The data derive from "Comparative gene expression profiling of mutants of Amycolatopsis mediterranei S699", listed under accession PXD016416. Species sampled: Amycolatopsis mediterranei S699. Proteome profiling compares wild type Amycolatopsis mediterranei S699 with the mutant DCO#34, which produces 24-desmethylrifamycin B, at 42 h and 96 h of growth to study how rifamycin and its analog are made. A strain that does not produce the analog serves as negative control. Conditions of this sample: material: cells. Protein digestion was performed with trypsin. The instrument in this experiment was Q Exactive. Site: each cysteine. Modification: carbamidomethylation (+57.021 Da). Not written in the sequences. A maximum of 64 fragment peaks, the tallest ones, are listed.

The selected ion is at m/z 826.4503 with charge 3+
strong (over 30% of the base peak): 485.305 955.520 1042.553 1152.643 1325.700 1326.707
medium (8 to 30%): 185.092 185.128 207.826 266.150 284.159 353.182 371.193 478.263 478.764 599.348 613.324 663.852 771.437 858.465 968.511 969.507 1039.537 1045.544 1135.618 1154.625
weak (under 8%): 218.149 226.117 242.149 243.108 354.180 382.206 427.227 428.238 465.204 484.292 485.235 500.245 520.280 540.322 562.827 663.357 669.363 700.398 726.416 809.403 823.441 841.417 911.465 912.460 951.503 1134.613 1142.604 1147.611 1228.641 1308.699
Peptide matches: {"AIGGQLEQNKIPSVSPSATNPGLAK": 0.99}
Calculated mass: 2476.3286 Da
Precursor error: +0.2 ppm
Matched intensity: 81%
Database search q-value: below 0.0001
Protein's organism: Amycolatopsis mediterranei
Measured neutral mass: 2476.329 Da
Order taken from the database: A1-I2, G4-Q5, Q8-N9, S13-V14, G22-L23, A24-K25
Identified fragments: y2 = 218.15; y5 = 485.31; y6 = 599.35; y7 = 700.40; y8 = 771.44; y9 = 858.47; y10 = 955.52; y10++ = 478.26; y11 = 1042.55; y13 = 1228.64; y14 = 1325.70; y14++ = 663.36; y19++ = 969.51; b2 = 185.13; b3 = 242.15; b5 = 427.23; b6 = 540.32; b7 = 669.36; b9 = 911.47; b10 = 1039.54; b10++ = 520.28; b11 = 1152.64; b21++ = 1045.54; y14-NH3 = 1308.70; b11-H2O = 1134.61; b11-NH3 = 1135.62; internal-PS = 185.09; internal-QN = 243.11; internal-PSV-H2O = 266.15; internal-PSV = 284.16; internal-QLE-H2O = 353.18; internal-QLE = 371.19; internal-NPGL = 382.21; internal-LEQN = 485.24; internal-EQNK = 500.25; y10++ iso1 = 478.76; y14 iso1 = 1326.71